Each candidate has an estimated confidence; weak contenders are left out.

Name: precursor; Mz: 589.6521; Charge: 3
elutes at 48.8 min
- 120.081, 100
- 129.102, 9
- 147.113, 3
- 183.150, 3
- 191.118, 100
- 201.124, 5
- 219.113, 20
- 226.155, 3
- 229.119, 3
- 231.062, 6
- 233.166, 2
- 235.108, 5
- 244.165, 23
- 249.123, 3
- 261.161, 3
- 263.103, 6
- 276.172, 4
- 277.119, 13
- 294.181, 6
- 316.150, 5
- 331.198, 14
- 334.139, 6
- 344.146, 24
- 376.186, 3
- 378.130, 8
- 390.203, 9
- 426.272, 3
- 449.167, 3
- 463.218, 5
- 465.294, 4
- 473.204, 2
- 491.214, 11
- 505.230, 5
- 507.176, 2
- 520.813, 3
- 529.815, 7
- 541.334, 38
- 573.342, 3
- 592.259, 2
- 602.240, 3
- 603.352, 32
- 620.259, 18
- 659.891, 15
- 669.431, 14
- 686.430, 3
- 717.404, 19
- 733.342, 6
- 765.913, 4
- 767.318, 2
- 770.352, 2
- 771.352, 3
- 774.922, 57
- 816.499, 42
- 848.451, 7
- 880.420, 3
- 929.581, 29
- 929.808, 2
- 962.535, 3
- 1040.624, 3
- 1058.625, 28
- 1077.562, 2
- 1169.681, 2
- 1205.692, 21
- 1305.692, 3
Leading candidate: AFDDIFEIFKPISPK, probability 99%
PTMs: none
Calculated mass: 1765.9291 Da
Precursor mass error: +3.1 ppm
Explained intensity: 89%
Bond coverage: 13 of 14
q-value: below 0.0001
Protein: Hydrolase of the alpha/beta superfamily protein (Celly_1054, F0RES8)
Organism: Cellulophaga lytica
Assignments: imm(F) (120.081), a2 (191.118), y13++ (774.922), y7 (816.499), y5 (541.334), y10++ (603.352), y8 (929.581), y9 (1058.625), internal-DDI (344.146), y2 (244.165), y10 (1205.692), b2 (219.113), y12++ (717.404), y11++ (659.891), y3 (331.198), y6 (669.431), internal-FE (277.119), internal-FDDI (491.214), internal-IFE (390.203), y1-H2O (129.102), internal-FDD (378.130), y9++ (529.815), y14++ (848.451), internal-FD (263.103), internal-DD (231.062), b3 (334.139), internal-IS (201.124), internal-FD-CO (235.108), internal-DIFE (505.230), y8++ (465.294), internal-FK (276.172), y13-H2O++ (765.913), y1 (147.113), y9-H2O++ (520.813), y4-H2O (426.272), internal-FE-CO (249.123), internal-IF (261.161), y2-H2O (226.155), internal-DIF (376.186), b4 (449.167), internal-DI (229.119), internal-IF-CO (233.166)

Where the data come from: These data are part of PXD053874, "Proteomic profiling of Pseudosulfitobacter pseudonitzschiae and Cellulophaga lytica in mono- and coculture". The study covers Cellulophaga lytica and Pseudosulfitobacter pseudonitzschiae. Sample details: material: cells from agar colonies; medium: RMAR agar (1.2% agar). Digest: trypsin. The instrument was Orbitrap Exploris 480, and the fragmentation method was HCD.